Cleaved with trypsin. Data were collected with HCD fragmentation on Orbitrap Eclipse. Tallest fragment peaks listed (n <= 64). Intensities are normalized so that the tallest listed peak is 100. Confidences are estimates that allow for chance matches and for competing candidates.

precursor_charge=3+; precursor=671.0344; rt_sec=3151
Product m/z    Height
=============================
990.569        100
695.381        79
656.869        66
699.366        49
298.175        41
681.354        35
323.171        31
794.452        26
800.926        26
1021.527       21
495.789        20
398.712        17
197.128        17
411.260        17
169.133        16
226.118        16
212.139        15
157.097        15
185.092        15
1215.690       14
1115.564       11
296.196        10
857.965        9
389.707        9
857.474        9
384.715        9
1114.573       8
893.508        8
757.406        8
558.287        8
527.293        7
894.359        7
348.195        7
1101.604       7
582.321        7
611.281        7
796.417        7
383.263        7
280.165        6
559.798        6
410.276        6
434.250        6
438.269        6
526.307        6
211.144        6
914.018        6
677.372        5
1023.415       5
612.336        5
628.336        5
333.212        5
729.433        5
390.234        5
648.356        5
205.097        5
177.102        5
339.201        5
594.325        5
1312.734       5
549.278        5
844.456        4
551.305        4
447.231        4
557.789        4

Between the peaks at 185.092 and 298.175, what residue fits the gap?
The match is leucine or isoleucine (L/I): gap 113.083, residue mass 113.084.

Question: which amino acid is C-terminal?
K, that is, lysine.

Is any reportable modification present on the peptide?
No, nothing to report.

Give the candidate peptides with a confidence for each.
SPLLSGGSPPQPVVPAHKDK
Certainty: 0.98

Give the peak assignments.
157.097 a2, 169.133 internal PV-CO, 185.092 b2, 197.128 internal PV, 211.144 internal PL, 226.118 internal PQ, 280.165 b3-H2O, 296.196 internal PVV, 298.175 b3, 323.171 internal PPQ, 348.195 y6^2+, 383.263 a4, 390.234 y3, 411.260 b4, 434.250 internal PAHK, 495.789 y9^2+, 527.293 y4, 549.278 internal PAHKD, 551.305 y10-NH3^2+, 594.325 b7-H2O, 612.336 b7, 648.356 y12-NH3^2+, 656.869 y12^2+, 677.372 y6-H2O, 681.354 b8-H2O, 695.381 y6, 699.366 b8, 757.406 y15^2+, 794.452 y7, 796.417 b9, 800.926 y16^2+, 857.474 y17^2+, 893.508 y8, 914.018 y18^2+, 990.569 y9, 1021.527 b11, 1101.604 y10-NH3, 1215.690 y11, 1312.734 y12

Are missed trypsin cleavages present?
1, on the C-terminal side of K18.

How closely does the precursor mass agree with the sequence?
m/z (calc) = 671.0372; error = -4.2 ppm.

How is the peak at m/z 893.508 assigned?
The peak at m/z 893.508 is y8: the last 8 residues (VVPAHKDK), charge 1+.

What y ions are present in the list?
y3, y4, y6, y7, y8, y9, y11, y12, y15, y16, y17 and y18.